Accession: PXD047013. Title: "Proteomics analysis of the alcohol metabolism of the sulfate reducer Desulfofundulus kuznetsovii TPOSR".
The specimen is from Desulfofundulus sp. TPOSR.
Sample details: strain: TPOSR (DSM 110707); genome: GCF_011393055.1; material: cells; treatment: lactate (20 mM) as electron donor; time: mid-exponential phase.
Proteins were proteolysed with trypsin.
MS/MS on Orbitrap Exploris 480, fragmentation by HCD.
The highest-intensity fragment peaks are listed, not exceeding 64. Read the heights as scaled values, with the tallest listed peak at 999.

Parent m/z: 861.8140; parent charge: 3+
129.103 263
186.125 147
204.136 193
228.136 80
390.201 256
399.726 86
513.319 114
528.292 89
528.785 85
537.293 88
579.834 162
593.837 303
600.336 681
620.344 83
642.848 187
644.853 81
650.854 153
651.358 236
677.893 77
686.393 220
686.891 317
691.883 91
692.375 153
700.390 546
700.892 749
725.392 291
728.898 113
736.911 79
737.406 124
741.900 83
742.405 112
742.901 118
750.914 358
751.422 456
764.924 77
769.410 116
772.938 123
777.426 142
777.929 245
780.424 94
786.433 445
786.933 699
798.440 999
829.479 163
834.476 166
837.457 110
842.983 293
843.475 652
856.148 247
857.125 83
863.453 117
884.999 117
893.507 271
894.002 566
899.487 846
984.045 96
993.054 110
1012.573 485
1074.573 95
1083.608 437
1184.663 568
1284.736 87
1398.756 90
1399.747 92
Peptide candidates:
1. LKDRPN(deam)GKYINVTAITPTPLGEGK, probable
Precursor mass error: +5.2 ppm
Bonds covered: 14 of 23
Source protein: Formate--tetrahydrofolate ligase (fhs, A0A1M6DXT7)
Observed mass: 2582.420 Da
Order not shown by the fragments: L1-R4, P5-N6, G7-K8, P17-T18, P19-L20, G21-E22, G23-K24
Annotated peaks:
y1-H2O	129.103
y2-H2O	186.125
y2	204.136
internal IN	228.136
y4	390.201
y8²⁺	399.726
b4	513.319
b9-H2O²⁺	528.292
b9-NH3²⁺	528.785
b9²⁺	537.293
b10²⁺	593.837
y6	600.336
b11²⁺	650.854
b11²⁺ M+1	651.358
b12-NH3²⁺	691.883
b12²⁺	700.390
b12²⁺ M+1	700.892
b6	725.392
b13-H2O²⁺	741.900
b13-NH3²⁺	742.405
b13-NH3²⁺ M+1	742.901
b13²⁺	750.914
b13²⁺ M+1	751.422
b14-H2O²⁺	777.426
b14-NH3²⁺	777.929
y8-H2O	780.424
b14²⁺	786.433
b14²⁺ M+1	786.933
y8	798.440
b15-NH3²⁺	834.476
y16²⁺	837.457
b15²⁺	842.983
precursor-NH3³⁺	856.148
b16-NH3²⁺	884.999
b16²⁺	893.507
b16²⁺ M+1	894.002
y9	899.487
b18-NH3²⁺	984.045
y10	1012.573
y11	1083.608
y12	1184.663